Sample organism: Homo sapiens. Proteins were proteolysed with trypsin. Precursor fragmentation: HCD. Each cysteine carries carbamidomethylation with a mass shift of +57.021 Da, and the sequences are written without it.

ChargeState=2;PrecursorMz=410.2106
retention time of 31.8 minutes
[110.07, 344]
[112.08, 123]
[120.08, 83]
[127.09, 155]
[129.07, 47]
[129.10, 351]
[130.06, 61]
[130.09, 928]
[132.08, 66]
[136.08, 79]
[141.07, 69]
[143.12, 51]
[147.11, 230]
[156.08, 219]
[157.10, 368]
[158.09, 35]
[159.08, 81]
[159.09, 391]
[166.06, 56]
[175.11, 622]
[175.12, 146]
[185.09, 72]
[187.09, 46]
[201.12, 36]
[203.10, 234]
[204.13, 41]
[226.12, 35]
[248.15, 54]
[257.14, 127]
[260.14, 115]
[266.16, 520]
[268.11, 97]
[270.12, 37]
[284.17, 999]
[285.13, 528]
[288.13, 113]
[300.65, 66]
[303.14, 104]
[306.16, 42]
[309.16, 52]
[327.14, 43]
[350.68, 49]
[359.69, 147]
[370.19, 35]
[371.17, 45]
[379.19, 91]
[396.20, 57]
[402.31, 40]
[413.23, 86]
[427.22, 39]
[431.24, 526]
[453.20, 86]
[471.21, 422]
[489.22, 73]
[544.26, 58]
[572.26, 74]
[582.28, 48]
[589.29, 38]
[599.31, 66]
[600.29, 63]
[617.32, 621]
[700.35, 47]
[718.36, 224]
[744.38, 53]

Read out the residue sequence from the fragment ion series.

The precursor, m/z 410.2106 with charge state 2+, has neutral mass 818.407 Da.

y series, reading in from the C-terminus, initial value water plus a proton (19.018):
y1 147.11: +128.09 = K
y2 284.17: +137.06 = H
y3 431.24: +147.07 = F
y4 617.32: +186.08 = W
y5 718.36: +101.04 = T
Going from the last y ion to the whole peptide (MH+): 101.05 = T

The match is the peptide TTWFHK. Its calculated mass is 818.408 Da.

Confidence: 0.99
Fragment ions: 110.07 H immonium, 120.08 F immonium, 129.10 y1-H2O+, 130.09 y1-NH3+, 147.11 y1+, 159.09 W immonium, 175.11 a2+, 185.09 b2-H2O+, 203.10 b2+, 257.14 internal FH-CO, 260.14 internal TW-CO, 266.16 y2-H2O+, 270.12 internal TW-H2O, 284.17 y2+, 285.13 internal FH, 288.13 internal TW, 300.65 y4-NH3++, 309.16 y4++, 350.68 y5-H2O++, 359.69 y5++, 371.17 b3-H2O+, 413.23 y3-H2O+, 431.24 y3+, 471.21 internal WFH, 572.26 internal TWFH, 599.31 y4-H2O+, 600.29 y4-NH3+, 617.32 y4+, 700.35 y5-H2O+, 718.36 y5+